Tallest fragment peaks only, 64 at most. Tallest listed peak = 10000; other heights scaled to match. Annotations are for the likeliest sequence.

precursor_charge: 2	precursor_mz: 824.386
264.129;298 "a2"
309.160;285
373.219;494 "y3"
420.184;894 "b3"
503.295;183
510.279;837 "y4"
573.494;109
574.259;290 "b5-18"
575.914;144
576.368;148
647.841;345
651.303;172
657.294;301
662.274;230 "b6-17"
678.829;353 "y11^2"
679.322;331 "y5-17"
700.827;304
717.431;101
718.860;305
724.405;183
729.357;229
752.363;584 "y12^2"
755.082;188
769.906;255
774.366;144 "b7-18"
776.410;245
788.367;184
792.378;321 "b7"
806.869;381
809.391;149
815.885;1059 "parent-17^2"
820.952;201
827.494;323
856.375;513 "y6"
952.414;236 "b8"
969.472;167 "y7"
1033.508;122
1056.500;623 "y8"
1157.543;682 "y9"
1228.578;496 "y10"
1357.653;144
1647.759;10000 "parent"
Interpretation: [Carbamidomethyl]-SFQATSLC[Carbamidomethyl]WHPTR
ID confidence: probable, 85%
Also possible: other, outside chance, 15%
Molecular formula: C72H106N22O21S
Matched intensity: 79%
Cleavages seen: 10 of 12
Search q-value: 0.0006
Protein match: Intraflagellar transport protein 140 homolog (Ift140, E9PY46)
Location: 61-73
Neutral mass: 1646.757 Da

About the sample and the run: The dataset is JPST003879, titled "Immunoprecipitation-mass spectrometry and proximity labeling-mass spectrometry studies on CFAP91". Derived from Mus musculus. Experimental condition: method: nanoLC-MS/MS, timsTOF Pro. Protein digestion was performed with trypsin.